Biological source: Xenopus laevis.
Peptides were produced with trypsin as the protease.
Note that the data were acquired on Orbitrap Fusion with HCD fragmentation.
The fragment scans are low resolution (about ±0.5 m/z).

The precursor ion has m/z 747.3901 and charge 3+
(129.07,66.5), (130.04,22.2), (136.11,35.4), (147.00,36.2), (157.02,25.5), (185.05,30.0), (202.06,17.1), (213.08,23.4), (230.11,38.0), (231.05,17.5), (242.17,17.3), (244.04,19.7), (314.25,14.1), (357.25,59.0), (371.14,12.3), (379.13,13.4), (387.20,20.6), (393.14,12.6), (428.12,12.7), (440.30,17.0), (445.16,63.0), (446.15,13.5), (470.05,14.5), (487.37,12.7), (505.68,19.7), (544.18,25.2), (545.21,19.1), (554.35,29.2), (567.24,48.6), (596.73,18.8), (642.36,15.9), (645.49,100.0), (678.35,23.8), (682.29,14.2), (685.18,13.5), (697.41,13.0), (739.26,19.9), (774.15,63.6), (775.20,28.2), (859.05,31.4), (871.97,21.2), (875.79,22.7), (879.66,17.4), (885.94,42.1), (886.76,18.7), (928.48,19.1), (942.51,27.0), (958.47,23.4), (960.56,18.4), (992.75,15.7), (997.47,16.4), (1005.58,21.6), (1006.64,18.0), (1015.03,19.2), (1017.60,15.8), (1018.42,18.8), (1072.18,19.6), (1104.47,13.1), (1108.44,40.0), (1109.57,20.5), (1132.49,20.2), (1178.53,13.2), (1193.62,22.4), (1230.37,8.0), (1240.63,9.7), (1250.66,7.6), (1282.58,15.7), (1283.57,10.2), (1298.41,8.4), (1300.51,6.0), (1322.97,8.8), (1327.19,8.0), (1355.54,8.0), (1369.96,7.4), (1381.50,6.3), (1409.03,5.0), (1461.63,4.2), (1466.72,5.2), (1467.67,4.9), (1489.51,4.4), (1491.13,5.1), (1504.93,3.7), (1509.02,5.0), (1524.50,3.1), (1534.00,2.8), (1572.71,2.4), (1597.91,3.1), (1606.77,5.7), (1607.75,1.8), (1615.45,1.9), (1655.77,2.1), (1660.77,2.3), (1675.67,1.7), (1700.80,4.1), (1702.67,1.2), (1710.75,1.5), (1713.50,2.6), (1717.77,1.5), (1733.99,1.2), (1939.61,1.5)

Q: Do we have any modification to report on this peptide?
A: No modifications to list.

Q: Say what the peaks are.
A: {"y1+ +K": 147.00, "y3+ +PI": 357.25, "y4+ +L": 470.05, "y5+ +P": 567.24, "y6+ +D": 682.29, "y10+": 1108.44, "y12+ +SS": 1282.58, "y13++ +S": 685.18, "y14+ +P": 1466.72, "b2+ +ND": 230.11, "b6+": 774.15, "b8+ +PS": 958.47, "b10+ +SS": 1132.49, "b16++": 885.94, "b17++ +L": 942.51, "y1-H2O+": 129.07, "y2-H2O+": 242.17, "y11-NH3+": 1178.53, "b2-NH3+": 213.08, "b15-H2O+": 1655.77, "a2+": 202.06, "b6+ isotope": 775.20, "y10+ isotope": 1109.57, "y12+ isotope": 1283.57, "y14+ isotope": 1467.67}

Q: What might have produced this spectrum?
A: NDFRLQPSSSPDTLDPLPIK
Certainty: 0.99

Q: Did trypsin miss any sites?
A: Missed after R4; count 1.